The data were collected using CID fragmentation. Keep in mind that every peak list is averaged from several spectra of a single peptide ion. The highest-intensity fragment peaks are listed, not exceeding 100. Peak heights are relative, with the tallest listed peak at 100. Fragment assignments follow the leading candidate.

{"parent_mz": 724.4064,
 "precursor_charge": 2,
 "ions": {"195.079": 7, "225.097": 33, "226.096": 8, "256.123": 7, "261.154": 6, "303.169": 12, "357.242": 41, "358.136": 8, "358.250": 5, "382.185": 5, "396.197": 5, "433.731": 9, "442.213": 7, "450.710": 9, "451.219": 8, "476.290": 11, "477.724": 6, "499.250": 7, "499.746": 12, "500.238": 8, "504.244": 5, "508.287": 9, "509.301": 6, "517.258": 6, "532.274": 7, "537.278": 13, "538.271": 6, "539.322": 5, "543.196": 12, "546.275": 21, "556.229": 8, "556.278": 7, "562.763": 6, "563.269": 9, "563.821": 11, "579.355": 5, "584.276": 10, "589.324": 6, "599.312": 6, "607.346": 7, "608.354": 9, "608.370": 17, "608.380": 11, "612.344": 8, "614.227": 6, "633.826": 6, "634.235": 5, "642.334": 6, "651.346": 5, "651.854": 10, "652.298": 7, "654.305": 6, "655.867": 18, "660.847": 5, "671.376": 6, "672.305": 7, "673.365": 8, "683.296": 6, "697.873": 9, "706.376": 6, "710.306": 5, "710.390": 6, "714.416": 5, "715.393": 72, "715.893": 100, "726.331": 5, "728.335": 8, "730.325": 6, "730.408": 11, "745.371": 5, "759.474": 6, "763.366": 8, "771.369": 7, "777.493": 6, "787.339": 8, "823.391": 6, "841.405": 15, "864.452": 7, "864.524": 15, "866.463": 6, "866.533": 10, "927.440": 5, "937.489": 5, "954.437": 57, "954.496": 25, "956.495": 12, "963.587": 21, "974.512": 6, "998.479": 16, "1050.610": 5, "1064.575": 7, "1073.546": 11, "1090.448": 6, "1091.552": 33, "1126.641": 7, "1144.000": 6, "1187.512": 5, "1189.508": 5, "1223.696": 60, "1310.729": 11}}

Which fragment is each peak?
357.242: y3 +PLK, 777.493: y7, 864.524: y8 +S, 963.587: y9 +V, 1126.641: y10 +Y, 563.821: y10^2, 1223.696: y11 +P, 612.344: y11^2, 1310.729: y12 +S, 655.867: y12^2, 225.097: b2 +HS, 584.276: b5 +PYV, 728.335: b7 +SG, 841.405: b8 +I, 954.496: b9 +L, 1091.552: b10 +H, 546.275: b10^2, 651.346: b12^2 +PL, 476.290: y4-H2O, 710.306: b7-H2O, 823.391: b8-H2O, 1073.546: b10-H2O, 537.278: b10-H2O^2, 642.334: b12-H2O^2, 556.278: a5, 715.393: p-H2O^2, 715.893: p-NH3^2, 504.244: PYVSG internal, 358.250: y3+i

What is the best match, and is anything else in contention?
HSPYVSGILHPLK
Certainty: 0.99

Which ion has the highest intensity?
At m/z 715.893: p-NH3^2, corresponding to the whole peptide after loss of ammonia.

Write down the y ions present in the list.
y3, y7, y8, y9, y10, y11 and y12.

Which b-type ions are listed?
b2, b5, b7, b8, b9, b10 and b12.